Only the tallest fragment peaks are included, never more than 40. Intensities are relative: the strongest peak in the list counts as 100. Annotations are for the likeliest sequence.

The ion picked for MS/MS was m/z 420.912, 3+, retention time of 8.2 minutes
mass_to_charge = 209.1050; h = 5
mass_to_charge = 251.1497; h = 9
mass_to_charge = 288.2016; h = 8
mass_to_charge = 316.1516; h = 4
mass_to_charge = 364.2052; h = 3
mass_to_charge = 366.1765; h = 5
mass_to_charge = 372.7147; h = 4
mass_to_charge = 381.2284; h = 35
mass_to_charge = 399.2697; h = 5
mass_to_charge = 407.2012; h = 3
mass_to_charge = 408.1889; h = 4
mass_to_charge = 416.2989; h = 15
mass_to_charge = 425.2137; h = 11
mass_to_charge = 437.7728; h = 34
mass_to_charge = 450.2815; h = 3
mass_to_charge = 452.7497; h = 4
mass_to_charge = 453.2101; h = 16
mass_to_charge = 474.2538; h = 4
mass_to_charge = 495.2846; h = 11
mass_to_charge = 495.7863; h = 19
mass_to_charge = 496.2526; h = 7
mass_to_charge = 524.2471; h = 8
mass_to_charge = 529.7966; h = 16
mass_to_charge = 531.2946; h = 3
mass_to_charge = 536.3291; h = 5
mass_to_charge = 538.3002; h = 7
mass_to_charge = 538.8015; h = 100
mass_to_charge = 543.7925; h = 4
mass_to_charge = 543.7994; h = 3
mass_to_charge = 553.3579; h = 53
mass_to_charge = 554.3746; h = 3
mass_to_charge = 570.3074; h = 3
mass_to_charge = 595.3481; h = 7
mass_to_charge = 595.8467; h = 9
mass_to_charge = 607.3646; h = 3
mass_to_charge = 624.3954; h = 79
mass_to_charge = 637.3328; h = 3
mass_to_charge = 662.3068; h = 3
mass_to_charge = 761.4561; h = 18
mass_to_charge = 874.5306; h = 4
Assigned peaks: y2+ 288.20; y3+ 416.30; y4+ 553.36; y5+ 624.40; y6+ 761.46; y6++ 381.23; y7+ 874.53; y7++ 437.77; y8++ 495.28; y9++ 538.80; y10++ 595.35; b6+ 637.33; b10++ 543.80; y3-NH3+ 399.27; y4-NH3+ 536.33; y5-NH3+ 607.36; y6-NH3++ 372.71; y9-H2O++ 529.80; internal HA 209.11; internal LH 251.15; internal LSD 316.15; internal DLH 366.18; internal AHKL 450.28; internal SDLH 453.21; y10++ isotope 595.85
Candidate peptides:
1) ALSDLHAHKLR [0.99]
Modifications: none; Backbone bonds with an ion: 10 of 10; Residues the ladder does not order: none

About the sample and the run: This one is from Mus musculus. The sample: material: kidney; extract: endogenous peptide extract. The workflow contained no protease digestion step. Analysis was carried out on timsTOF HT.